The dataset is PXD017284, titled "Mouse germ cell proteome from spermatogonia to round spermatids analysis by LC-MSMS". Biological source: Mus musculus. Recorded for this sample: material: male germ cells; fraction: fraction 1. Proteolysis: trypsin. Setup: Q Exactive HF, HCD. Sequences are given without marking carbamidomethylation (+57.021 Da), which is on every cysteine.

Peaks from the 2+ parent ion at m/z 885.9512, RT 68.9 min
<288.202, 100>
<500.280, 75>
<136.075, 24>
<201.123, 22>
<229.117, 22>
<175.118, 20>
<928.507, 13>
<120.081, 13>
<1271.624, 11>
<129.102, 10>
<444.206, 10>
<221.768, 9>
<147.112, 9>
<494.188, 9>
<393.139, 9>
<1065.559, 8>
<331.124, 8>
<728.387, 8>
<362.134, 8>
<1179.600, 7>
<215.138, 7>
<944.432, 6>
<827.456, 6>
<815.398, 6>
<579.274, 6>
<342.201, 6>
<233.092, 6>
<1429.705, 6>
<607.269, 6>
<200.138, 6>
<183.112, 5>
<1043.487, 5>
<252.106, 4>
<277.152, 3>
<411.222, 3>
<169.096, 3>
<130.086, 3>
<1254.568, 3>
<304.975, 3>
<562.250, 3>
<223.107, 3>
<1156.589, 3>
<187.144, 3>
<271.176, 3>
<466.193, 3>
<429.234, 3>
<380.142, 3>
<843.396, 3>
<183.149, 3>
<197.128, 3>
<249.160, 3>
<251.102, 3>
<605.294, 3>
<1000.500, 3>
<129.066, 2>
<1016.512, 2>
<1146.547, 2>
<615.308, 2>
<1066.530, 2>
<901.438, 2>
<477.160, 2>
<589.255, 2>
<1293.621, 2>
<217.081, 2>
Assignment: DLLSYNHTVLDPDLR
Reliability: secure
Other contenders: -
Mods: none | Elemental formula: C78H123N21O26 | Monoisotopic mass: 1769.8948 Da | Explained intensity: 67% | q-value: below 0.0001 | Protein match: Protein SDA1 homolog (Sdad1, Q80UZ2) | Position in protein: 83-97
What each peak is: {"imm(Y)": 136.075, "y1": 175.118, "a2": 201.123, "int(SY-CO)": 223.107, "b2": 229.117, "int(SY-H2O)": 233.092, "int(SY)": 251.102, "int(NH)": 252.106, "y2-NH3": 271.176, "y2": 288.202, "b3": 342.201, "b4-H2O": 411.222, "b4": 429.234, "y4": 500.280, "y5": 615.308, "y6": 728.387, "a7": 815.398, "y7": 827.456, "b7": 843.396, "y8": 928.507, "b8": 944.432, "y9": 1065.559, "b10": 1156.589, "y10": 1179.600, "b11": 1271.624, "y12": 1429.705}